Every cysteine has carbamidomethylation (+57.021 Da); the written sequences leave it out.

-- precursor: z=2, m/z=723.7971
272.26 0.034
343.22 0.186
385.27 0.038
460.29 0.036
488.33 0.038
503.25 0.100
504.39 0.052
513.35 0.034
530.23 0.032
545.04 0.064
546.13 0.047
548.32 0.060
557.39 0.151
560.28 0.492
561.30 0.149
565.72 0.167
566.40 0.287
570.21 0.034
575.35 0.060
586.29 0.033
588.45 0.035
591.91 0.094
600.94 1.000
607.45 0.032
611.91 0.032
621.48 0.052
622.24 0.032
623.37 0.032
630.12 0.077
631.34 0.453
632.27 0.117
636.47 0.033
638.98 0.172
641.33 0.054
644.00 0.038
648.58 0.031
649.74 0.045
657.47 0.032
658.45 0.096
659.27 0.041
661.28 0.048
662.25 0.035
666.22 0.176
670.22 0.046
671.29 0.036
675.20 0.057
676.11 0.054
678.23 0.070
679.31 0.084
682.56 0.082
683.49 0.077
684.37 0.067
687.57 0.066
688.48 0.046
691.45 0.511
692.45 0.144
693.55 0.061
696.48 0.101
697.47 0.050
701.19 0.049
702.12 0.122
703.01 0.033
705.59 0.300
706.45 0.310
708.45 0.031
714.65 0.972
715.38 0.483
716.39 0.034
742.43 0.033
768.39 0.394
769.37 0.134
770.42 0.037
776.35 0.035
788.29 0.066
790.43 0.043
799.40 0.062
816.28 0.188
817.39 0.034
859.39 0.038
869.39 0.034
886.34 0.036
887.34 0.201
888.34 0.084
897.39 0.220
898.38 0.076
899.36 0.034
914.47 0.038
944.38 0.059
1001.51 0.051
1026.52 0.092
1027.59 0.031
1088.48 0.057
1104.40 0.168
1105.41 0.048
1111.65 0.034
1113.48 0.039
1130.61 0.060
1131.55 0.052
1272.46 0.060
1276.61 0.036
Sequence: MDSSEEHAGCPAR, high, 99%
Mods: only the fixed ones; Elemental formula: C55H87N19O23S2; Calculated mass: 1445.5664 Da; Precursor error: +9.2 ppm; Explained intensity: 52%; Bonds covered: 11 of 12; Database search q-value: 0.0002; Observed mass: 1445.580 Da
Assigned peaks: 343.22 (y3), 503.25 (y4), 557.39 (y10^2), 560.28 (y5), 561.30 (y5 iso1), 591.91 (y11-H2O^2), 600.94 (y11^2), 631.34 (y6), 632.27 (y6 iso1), 658.45 (y12^2), 661.28 (b6-H2O), 679.31 (b6), 714.65 (precursor-H2O^2), 768.39 (y7), 769.37 (y7 iso1), 788.29 (a7), 816.28 (b7), 817.39 (b7 iso1), 869.39 (b8-H2O), 887.34 (b8), 888.34 (b8 iso1), 897.39 (y8), 898.38 (y8 iso1), 944.38 (b9), 1026.52 (y9), 1027.59 (y9 iso1), 1104.40 (b10), 1105.41 (b10 iso1), 1113.48 (y10), 1272.46 (b12)

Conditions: Sample conditions: run type: standard; material: synthetic tryptic peptide pool. Acquired on Orbitrap Fusion ETD with CID. Fragment masses are of low resolution, good to about 0.5 m/z. Origin: chemical peptide synthesis.